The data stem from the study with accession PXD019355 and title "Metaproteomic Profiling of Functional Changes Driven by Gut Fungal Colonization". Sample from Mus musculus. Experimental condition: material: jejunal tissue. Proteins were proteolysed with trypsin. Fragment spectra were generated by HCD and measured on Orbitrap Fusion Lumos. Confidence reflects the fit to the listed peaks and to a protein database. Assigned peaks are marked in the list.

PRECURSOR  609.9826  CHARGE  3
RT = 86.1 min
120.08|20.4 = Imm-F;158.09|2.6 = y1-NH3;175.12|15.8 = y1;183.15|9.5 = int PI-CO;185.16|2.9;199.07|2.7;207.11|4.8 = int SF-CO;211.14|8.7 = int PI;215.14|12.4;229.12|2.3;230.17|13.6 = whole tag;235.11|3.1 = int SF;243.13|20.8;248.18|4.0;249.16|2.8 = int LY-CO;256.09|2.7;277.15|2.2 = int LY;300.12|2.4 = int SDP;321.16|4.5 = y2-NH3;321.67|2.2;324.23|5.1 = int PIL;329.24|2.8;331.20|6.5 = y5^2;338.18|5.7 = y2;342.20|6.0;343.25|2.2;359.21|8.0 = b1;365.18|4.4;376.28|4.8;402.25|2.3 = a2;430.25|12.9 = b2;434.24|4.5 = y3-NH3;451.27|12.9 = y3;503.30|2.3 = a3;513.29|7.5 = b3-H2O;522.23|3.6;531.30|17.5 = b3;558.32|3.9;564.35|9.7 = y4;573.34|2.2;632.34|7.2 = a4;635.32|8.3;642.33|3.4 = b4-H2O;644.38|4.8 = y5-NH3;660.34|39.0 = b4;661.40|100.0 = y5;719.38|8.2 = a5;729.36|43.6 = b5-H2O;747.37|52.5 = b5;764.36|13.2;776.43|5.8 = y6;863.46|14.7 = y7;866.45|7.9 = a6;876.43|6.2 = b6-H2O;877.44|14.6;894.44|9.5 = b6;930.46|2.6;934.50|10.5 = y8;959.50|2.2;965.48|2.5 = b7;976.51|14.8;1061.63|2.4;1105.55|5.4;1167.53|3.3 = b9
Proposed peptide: [TMT6plex]-EATESFASDPILYR, 99%
Modifications: a TMT 6/10/11-plex tag on the N-terminus; Formula: C79[13C]4H127N18[15N]O27; Theoretical neutral mass: 1826.9253 Da; Backbone bonds with an ion: 13 of 13; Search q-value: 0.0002; Protein: Pyruvate kinase PKM (Pkm, P52480); Order not fixed by the main ion series: none